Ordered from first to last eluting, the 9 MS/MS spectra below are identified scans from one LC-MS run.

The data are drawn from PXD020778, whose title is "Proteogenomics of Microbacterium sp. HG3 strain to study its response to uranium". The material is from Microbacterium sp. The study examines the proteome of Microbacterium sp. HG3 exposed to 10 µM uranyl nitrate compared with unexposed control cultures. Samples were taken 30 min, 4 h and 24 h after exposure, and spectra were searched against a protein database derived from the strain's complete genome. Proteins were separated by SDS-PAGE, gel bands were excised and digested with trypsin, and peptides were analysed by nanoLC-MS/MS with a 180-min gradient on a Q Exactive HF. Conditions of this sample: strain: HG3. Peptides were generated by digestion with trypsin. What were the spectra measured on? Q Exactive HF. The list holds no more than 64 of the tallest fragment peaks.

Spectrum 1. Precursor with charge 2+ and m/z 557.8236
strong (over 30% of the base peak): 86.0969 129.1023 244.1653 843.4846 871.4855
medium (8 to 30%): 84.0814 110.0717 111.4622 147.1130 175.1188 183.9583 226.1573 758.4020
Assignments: 147.1130 = y1 +K, 244.1653 = y2 +P, 758.4020 = b7, 871.4855 = b8 +I, 129.1023 = y1-H2O, 226.1573 = y2-H2O, 843.4846 = a8, 84.0814 = immonium K-NH3, 86.0969 = immonium L/I
Proposed peptides: {"RVC(cam)VVSGIPK": "fairly confident, 90%"}
Modifications: carbamidomethylation on C3
Elemental formula: C48H87N15O13S
Theoretical neutral mass: 1113.6328 Da
Error: -0.2 ppm

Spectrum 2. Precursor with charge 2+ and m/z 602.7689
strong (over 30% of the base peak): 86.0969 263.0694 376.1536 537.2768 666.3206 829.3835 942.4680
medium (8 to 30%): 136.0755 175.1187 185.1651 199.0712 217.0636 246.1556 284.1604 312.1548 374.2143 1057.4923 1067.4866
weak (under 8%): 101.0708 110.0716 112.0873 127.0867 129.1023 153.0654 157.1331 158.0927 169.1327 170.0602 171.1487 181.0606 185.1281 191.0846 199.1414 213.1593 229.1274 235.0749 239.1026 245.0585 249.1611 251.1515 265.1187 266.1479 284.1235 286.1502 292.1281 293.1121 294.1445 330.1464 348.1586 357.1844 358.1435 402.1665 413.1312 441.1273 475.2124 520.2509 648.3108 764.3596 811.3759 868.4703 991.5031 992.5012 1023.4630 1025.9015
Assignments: 175.1187 = y1 +R, 246.1556 = y2 +A, 374.2143 = y3 +Q, 537.2768 = y4 +Y, 666.3206 = y5 +E, 829.3835 = y6 +Y, 942.4680 = y7 +L, 1057.4923 = y8 +D, 263.0694 = b2 +M(ox)D, 376.1536 = b3 +L, 158.0927 = y1-NH3, 229.1274 = y2-NH3, 357.1844 = y3-NH3, 520.2509 = y4-NH3, 648.3108 = y5-H2O, 811.3759 = y6-H2O, 199.0712 = b2-CH4SO, 245.0585 = b2-H2O, 312.1548 = b3-CH4SO, 358.1435 = b3-H2O, 235.0749 = a2, 348.1586 = a3, 265.1187 = int YE-CO, 292.1281 = int YQ, 293.1121 = int YE, 86.0969 = immonium L/I, 101.0708 = immonium Q, 112.0873 = immonium R-NH3, 136.0755 = immonium Y
Proposed peptides: {"M(ox)DLYEYQAR": "confident, 99%"}
Modifications: oxidation on M1
Elemental formula: C52H77N13O18S
Theoretical neutral mass: 1203.5230 Da
Error: +0.2 ppm

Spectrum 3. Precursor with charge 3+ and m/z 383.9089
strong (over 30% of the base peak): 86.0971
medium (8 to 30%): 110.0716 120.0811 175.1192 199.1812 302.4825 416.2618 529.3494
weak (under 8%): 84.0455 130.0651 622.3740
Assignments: 175.1192 = y1 +R, 416.2618 = y4 +ALG, 529.3494 = y5 +I, 199.1812 = a2, 86.0971 = immonium L/I, 110.0716 = immonium H
Proposed peptides: {"ILGTVHIALGR": "fairly confident, 90%"}
Modifications: none
Elemental formula: C52H92N16O13
Theoretical neutral mass: 1148.7030 Da
Error: +1.6 ppm

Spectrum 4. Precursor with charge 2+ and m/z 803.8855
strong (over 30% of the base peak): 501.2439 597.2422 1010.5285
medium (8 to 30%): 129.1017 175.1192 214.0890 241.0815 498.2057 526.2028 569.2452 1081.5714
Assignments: 501.2439 = y3 +YRY, 1010.5285 = y8, 1081.5714 = y9 +A, 526.2028 = b4, 597.2422 = b5 +A, 498.2057 = a4, 569.2452 = a5
Proposed peptides: {"WSDHAPVVVDYRY": "fairly confident, 90%"}
Modifications: none
Elemental formula: C75H103N19O21
Theoretical neutral mass: 1605.7576 Da
Error: -0.7 ppm

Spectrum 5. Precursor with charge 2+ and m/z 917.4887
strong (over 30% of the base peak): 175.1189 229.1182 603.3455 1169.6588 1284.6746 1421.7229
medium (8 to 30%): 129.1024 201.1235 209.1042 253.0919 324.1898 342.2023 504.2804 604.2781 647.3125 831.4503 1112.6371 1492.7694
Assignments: 175.1189 = y1 +R, 504.2804 = y4 +VTE, 603.3455 = y5 +V, 831.4503 = y7 +LD, 1112.6371 = y10 +PAL, 1169.6588 = y11 +G, 1284.6746 = y12 +D, 1421.7229 = y13 +H, 1492.7694 = y14 +A, 229.1182 = b2 +EV, 342.2023 = b3 +L, 324.1898 = b3-H2O, 647.3125 = b6-H2O, 201.1235 = a2, 209.1042 = int AH, 253.0919 = int HD
Proposed peptides: {"EVLAHDGPALLDVVTER": "confident, 99%"}
Modifications: none
Elemental formula: C80H132N22O27
Theoretical neutral mass: 1832.9632 Da
Error: -0.2 ppm

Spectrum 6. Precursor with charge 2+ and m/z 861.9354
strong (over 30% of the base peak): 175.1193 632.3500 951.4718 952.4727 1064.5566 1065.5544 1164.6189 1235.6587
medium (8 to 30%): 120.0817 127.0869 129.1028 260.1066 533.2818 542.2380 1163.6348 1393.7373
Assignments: 175.1193 = y1 +R, 533.2818 = y4 +PFN, 632.3500 = y5 +V, 951.4718 = y8 +GFD, 1064.5566 = y9 +I, 1163.6348 = y10 +V, 260.1066 = b3 +AMG, 542.2380 = b7-H2O, 120.0817 = immonium F
Proposed peptides: {"AMGAGTAVIGFDVPFNR": "fairly confident, 90%"}
Modifications: none
Elemental formula: C77H119N21O22S
Theoretical neutral mass: 1721.8559 Da
Error: +0.2 ppm

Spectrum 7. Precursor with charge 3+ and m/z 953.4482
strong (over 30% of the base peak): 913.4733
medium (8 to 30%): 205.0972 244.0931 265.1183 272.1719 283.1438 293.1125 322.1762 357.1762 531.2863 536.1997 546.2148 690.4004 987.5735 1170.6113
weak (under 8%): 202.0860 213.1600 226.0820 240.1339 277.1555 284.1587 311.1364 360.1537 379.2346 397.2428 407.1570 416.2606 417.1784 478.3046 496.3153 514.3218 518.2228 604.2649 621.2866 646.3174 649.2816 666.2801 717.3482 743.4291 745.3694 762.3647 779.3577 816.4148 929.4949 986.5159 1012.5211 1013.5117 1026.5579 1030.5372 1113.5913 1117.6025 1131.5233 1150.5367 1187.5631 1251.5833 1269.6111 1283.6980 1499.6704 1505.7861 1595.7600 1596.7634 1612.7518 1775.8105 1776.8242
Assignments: 322.1762 = y3 +FGV, 293.1125 = b2 +YE, 407.1570 = b3 +N, 536.1997 = b4 +E, 649.2816 = b5 +I, 762.3647 = b6 +L, 1595.7600 = b13, 1187.5631 = b19²⁺, 265.1183 = a2, 621.2866 = a5, 357.1762 = int NEI, 666.2801 = int PFEYE, 779.3577 = int PFEYEL, 1596.7634 = b13 isotope
Proposed peptides: {"YENEILPM(ox)AQRPHPFEYELYFGV": "fairly confident, 90%"}
Modifications: oxidation on M8
Elemental formula: C134H188N30O38S
Theoretical neutral mass: 2857.3422 Da
Error: -6.8 ppm

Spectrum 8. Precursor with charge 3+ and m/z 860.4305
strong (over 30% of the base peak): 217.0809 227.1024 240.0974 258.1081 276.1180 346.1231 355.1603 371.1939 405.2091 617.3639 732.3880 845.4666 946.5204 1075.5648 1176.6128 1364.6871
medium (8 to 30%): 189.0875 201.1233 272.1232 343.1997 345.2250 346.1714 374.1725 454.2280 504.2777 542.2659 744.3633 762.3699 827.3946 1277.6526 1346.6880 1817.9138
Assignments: 405.2091 = y3 +TER, 504.2777 = y4 +V, 617.3639 = y5 +L, 732.3880 = y6 +D, 845.4666 = y7 +I, 946.5204 = y8 +T, 1075.5648 = y9 +E, 1176.6128 = y10 +T, 1277.6526 = y11 +T, 1364.6871 = y12 +S, 1817.9138 = y17, 189.0875 = b2 +TS, 276.1180 = b3 +S, 762.3699 = b7, 1346.6880 = y12-H2O, 258.1081 = b3-H2O, 371.1939 = b4-H2O, 744.3633 = b7-H2O, 201.1233 = int SL, 227.1024 = int PE, 355.1603 = int PAGE, 374.1725 = int PEF, 454.2280 = int PAGEV
Proposed peptides: {"TSSLPEFPAGEVSTTETIDLVTER": "confident, 99%"}
Modifications: none
Elemental formula: C111H179N27O43
Theoretical neutral mass: 2578.2650 Da
Error: +1.8 ppm

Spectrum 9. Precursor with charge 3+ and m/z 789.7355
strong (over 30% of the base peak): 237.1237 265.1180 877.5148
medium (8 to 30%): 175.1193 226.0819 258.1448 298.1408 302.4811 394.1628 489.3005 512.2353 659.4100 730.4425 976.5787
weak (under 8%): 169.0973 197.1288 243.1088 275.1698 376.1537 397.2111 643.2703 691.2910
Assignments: 275.1698 = y2 +QK, 489.3005 = y4 +TL, 659.4100 = y6 +GL, 730.4425 = y7 +A, 877.5148 = y8 +F, 976.5787 = y9 +V, 265.1180 = b2 +TY, 394.1628 = b3 +E, 691.2910 = b6 +PAE, 258.1448 = y2-NH3, 376.1537 = b3-H2O, 237.1237 = a2, 169.0973 = int PA, 243.1088 = int NQ, 298.1408 = int EPA, 512.2353 = int PAEVD, 643.2703 = int PAEVDM
Proposed peptides: {"TYEPAEVDMINQVFAGLTLQK": "fairly confident, 90%"}
Modifications: none
Elemental formula: C106H167N25O34S
Theoretical neutral mass: 2366.1828 Da
Error: +0.8 ppm